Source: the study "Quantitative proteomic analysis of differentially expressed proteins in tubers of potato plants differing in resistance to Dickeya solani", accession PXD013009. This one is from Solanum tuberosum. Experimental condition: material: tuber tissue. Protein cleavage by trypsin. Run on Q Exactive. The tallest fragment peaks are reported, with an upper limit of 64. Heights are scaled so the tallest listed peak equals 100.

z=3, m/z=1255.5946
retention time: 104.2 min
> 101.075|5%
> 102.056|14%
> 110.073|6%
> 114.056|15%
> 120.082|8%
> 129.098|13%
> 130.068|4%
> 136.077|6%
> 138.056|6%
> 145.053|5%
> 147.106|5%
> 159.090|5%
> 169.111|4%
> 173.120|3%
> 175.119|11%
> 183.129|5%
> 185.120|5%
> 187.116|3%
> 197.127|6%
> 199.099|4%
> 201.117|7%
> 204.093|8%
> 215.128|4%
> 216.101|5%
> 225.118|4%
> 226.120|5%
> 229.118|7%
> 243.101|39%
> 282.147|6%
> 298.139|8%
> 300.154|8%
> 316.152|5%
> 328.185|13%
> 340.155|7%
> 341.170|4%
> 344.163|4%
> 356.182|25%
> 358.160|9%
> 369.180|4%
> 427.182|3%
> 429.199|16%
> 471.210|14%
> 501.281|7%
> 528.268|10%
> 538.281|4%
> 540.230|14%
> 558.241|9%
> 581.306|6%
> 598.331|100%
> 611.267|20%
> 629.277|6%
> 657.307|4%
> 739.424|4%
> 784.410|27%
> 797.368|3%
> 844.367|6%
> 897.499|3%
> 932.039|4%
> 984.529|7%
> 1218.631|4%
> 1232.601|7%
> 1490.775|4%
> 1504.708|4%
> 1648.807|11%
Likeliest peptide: (ac)-AEIDSAQSQETVSQETQNKPMTTSFSIWPPTQR
Probability: 0.99
PTMs: acetylation on the N-terminus
Chemical formula: C160H250N44O59S
Calculated mass: 3763.7635 Da
Bond coverage: 17 of 32
Protein match: MFP1 attachment factor 1 (LOC102580394, M0ZUR3)
Position in protein: 2-34
Assignments: 175.12 y1 | 501.28 y4 | 598.33 y5 | 784.41 y6 | 897.50 y7 | 984.53 y8 | 1218.63 y10 | 1648.81 y14 | 1232.60 y21++ | 1504.71 y26++ | 114.06 b1 | 243.10 b2 | 356.18 b3 | 471.21 b4 | 558.24 b5 | 629.28 b6 | 844.37 b8 | 581.31 y5-NH3 | 540.23 b5-H2O | 611.27 b6-H2O | 328.19 a3 | 229.12 internal-ID | 298.14 internal-IDS-H2O | 316.15 internal-IDS | 358.16 internal-EID | 102.06 immonium E | 120.08 immonium F | 159.09 immonium W